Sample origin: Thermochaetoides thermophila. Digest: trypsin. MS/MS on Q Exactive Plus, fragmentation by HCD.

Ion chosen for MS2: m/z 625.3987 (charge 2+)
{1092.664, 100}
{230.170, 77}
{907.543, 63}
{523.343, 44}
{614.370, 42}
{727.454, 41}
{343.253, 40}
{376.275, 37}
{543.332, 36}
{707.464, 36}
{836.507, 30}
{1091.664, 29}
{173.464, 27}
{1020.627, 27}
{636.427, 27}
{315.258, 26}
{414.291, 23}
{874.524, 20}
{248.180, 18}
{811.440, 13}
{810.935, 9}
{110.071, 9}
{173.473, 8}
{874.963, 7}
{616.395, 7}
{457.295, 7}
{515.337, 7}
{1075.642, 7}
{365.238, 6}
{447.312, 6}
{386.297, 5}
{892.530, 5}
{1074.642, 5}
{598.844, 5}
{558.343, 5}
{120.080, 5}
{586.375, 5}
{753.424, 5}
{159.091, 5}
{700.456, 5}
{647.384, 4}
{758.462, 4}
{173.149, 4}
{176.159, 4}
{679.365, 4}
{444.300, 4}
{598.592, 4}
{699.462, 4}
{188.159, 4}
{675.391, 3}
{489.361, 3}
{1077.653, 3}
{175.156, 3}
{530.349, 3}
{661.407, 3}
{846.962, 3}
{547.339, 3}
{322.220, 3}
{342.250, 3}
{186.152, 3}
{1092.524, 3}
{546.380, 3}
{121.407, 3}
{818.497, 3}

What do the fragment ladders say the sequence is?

The precursor has m/z 625.3987 and charge 2+, which gives a neutral mass of 1248.783 Da.

For the y series, read from the C-terminus and start from water plus a proton (19.018):
y1 376.275: +357.257 = K(+229.16)
y2 523.343: +147.068 = F
y3 636.427: +113.084 = L/I
y4 707.464: +71.037 = A
y5 836.507: +129.043 = E
y6 907.543: +71.036 = A
Beyond the last y ion, up to the whole peptide (MH+): 342.25 = L/I with the terminal +229.16

Reading from the N-terminal end, the b series starts at a proton (1.007):
b1 343.253: +342.246 = L/I with the terminal +229.16
b2 414.291: +71.038 = A
b3 543.332: +129.041 = E
b4 614.370: +71.038 = A
b5 727.454: +113.084 = L/I
b6 874.524: +147.070 = F
From the last b ion to the whole peptide (MH+ - H2O): 357.26 = K(+229.16)

The matched sequence, [TMT6plex]-LAEAIFK[TMT6plex], has a theoretical mass of 1248.785 Da. The steps do not tell L from I, so the letters chosen there are not shown by the ladders.

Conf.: 99%
Assigned peaks:
  376.275 y_1
  523.343 y_2
  636.427 y_3
  707.464 y_4
  836.507 y_5
  907.543 y_6
  343.253 b_1
  414.291 b_2
  543.332 b_3
  614.370 b_4
  727.454 b_5
  874.524 b_6
  818.497 y_5-H2O
  315.258 a_1
  386.297 a_2
  515.337 a_3
  586.375 a_4
  699.462 a_5
  616.395 prec-H2O^2
  120.080 immonium F
  230.170 whole tag